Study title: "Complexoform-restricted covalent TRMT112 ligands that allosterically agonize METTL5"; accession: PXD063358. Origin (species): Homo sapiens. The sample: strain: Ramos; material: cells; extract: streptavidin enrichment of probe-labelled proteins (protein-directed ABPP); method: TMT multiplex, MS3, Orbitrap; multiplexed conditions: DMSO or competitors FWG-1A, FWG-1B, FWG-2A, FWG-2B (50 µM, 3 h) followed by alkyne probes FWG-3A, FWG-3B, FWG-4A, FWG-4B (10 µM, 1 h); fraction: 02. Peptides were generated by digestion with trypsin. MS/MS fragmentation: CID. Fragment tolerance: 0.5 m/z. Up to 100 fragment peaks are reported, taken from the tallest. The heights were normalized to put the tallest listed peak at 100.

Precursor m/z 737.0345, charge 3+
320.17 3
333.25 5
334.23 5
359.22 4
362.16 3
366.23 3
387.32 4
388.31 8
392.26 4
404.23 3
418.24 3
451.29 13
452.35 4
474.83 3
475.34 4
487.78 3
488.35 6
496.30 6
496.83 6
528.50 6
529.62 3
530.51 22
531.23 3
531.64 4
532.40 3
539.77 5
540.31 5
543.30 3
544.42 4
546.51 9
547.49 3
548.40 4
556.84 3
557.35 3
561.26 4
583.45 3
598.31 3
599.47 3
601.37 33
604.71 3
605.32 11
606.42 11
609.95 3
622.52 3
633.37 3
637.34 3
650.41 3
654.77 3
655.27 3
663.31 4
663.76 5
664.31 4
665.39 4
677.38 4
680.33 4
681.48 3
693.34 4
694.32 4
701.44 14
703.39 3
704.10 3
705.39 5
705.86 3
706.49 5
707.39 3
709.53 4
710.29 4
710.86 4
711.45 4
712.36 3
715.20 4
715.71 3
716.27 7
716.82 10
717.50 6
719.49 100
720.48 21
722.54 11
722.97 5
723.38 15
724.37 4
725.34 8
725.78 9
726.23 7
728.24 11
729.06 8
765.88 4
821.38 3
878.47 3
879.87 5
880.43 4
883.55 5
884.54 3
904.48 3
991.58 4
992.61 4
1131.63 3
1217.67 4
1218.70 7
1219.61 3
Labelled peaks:
| m/z | ion |
|---|---|
| 359.22 | y3 +SPR |
| 723.38 | y7 |
| 883.55 | y8 +C(+57.02) |
| 606.42 | y12^2 |
| 418.24 | b1 +(+304.21)-I |
| 724.37 | y7+i |
| 884.54 | y8+i |
Sequence: (+304.21)-IC(+57.02)SWM(+15.99)GTGLC(+57.02)PGPLSPR
How sure: 0.90
Modified residues: a TMTpro tag on the N-terminus, carbamidomethylation on C2, oxidation on M5 and carbamidomethylation on C10
Mass error: +0.1 ppm
Bond coverage: 5 of 16
Protein: ATPase family AAA domain-containing protein 3B (ATAD3B, Q5T9A4)
Residues: 615-631
Protein's organism: Homo sapiens